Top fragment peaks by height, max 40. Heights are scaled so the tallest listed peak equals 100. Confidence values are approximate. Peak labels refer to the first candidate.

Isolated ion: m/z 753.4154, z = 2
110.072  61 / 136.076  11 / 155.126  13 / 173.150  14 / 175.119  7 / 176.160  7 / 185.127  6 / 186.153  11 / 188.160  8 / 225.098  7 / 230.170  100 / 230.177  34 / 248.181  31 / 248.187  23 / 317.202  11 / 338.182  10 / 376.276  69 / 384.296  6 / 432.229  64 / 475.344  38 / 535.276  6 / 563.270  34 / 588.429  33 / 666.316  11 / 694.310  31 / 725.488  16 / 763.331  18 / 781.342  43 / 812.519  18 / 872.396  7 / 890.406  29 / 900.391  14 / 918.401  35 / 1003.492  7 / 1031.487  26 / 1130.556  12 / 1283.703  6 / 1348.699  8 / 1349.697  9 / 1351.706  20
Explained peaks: 376.28 = y1 +K(+229.16), 475.34 = y2 +V, 588.43 = y3 +L, 725.49 = y4 +H, 812.52 = y5 +S, 317.20 = b1 +(+229.16)-S, 432.23 = b2 +D, 563.27 = b3 +M, 694.31 = b4 +M, 781.34 = b5 +S, 918.40 = b6 +H, 1031.49 = b7 +L, 1130.56 = b8 +V, 763.33 = b5-H2O, 900.39 = b6-H2O, 535.28 = a3, 666.32 = a4, 890.41 = a6, 1003.49 = a7, 225.10 = SH internal, 338.18 = SHL internal, 110.07 = imm H, 230.17 = tag ion
Assignment: (+229.16)-SDMMSHLVK(+229.16)
How sure: 0.99
Calculated mass: 1504.8148 Da; Share of listed intensity explained: 76%; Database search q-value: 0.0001; Protein match: DNA replication licensing factor MCM5 (MCM5, P33992); Position in protein: 142-150; Organism: Homo sapiens

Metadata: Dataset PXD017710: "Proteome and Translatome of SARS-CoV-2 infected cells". organism=Homo sapiens. Sample conditions: run type: fraction series; material: cells; fraction: 8. The proteins had been digested by trypsin. Data were collected with HCD fragmentation on Q Exactive HF.